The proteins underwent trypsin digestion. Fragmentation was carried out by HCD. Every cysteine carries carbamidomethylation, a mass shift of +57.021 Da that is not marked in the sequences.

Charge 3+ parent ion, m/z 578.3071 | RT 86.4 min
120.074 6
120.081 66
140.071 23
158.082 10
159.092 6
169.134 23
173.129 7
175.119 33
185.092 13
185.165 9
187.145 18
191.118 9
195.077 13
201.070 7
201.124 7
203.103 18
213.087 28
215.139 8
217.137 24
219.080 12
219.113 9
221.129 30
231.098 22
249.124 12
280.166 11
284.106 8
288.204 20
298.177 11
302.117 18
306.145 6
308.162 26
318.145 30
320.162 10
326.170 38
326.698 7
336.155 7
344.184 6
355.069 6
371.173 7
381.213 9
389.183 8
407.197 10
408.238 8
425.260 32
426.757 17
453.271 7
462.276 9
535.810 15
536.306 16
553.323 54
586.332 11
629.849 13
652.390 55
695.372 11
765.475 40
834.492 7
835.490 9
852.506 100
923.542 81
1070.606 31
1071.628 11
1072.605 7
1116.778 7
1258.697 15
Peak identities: 120.081 imm F | 173.129 internal-SL-CO | 175.119 y1 | 187.145 internal-TI-CO | 191.118 internal-FA-CO | 201.070 internal-MS-H2O | 201.124 internal-SL | 203.103 a2 | 213.087 b2-H2O | 215.139 internal-TI | 219.080 internal-MS | 219.113 internal-FA | 221.129 internal-TF-CO | 231.098 b2 | 249.124 internal-TF | 288.204 y2 | 306.145 internal-FAS | 318.145 internal-STF-H2O | 320.162 internal-TFA | 326.170 b3-H2O | 326.698 y5(2+) | 336.155 internal-STF | 344.184 b3 | 408.238 y3-NH3 | 425.260 y3 | 426.757 y7(2+) | 453.271 y8-H2O(2+) | 462.276 y8(2+) | 535.810 y9(2+) | 553.323 y4 | 586.332 y10(2+) | 629.849 y11(2+) | 652.390 y5 | 695.372 y12(2+) | 765.475 y6 | 834.492 y7-H2O | 852.506 y7 | 923.542 y8 | 1070.606 y9 | 1258.697 y11
Peptide candidates: {"ETIMSTFASLVQHLR": "99%"}
Modified residues: none; Precursor mass error: +1.0 ppm; Neutral mass: 1731.899 Da; Stretches of unproven order: E1-T2